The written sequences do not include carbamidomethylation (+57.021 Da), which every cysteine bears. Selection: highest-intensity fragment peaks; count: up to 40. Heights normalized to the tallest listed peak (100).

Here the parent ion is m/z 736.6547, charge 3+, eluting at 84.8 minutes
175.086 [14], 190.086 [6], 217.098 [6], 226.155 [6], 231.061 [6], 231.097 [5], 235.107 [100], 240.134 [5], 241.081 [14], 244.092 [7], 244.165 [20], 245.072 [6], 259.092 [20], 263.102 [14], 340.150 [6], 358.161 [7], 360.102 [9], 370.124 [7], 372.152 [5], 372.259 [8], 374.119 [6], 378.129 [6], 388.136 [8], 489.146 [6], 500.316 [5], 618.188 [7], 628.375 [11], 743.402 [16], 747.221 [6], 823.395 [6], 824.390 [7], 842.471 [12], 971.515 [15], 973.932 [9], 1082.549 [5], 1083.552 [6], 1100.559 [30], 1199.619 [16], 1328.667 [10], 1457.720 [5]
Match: DFDDEEEEVEEVDQQKPK (99%)
PTMs: none
Formula: C92H138N22O41
Calculated monoisotopic mass: 2206.9390 Da
Precursor error: +1.5 ppm
Intensity explained: 84%
Bond coverage: 13 of 17
Source protein: Malectin-B,Malectin-A,Malectin (MEDL_4312, A0A8S3Q367)
Precursor neutral mass: 2206.942 Da
Labelled peaks:
226.16,y(2)-H2O
231.06,int(DD)
231.10,int(EE-CO)
235.11,a(2)
241.08,int(EE-H2O)
244.09,int(DQ)
244.17,y(2)
259.09,int(EE)
263.10,b(2)
340.15,int(EEV-H2O)
358.16,int(EEV)
360.10,int(DDE)
370.12,int(EEE-H2O)
372.15,int(DQQ)
372.26,y(3)
374.12,int(DEE)
378.13,b(3)
388.14,int(EEE)
489.15,int(DDEE)
500.32,y(4)
628.38,y(5)
743.40,y(6)
842.47,y(7)
971.52,y(8)
1082.55,y(9)-H2O
1083.55,y(9)-H2O isotope
1100.56,y(9)
1199.62,y(10)
1328.67,y(11)
1457.72,y(12)

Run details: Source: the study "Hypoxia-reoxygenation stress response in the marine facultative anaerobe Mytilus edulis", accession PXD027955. Taxon: Mytilus edulis. Recorded for this sample: material: digestive gland mitochondria; extract: phosphoprotein enrichment; treatment: hypoxia-reoxygenation (10 min anoxia, 15 min reoxygenation). Digestion enzyme: trypsin. Spectra were acquired on Q Exactive.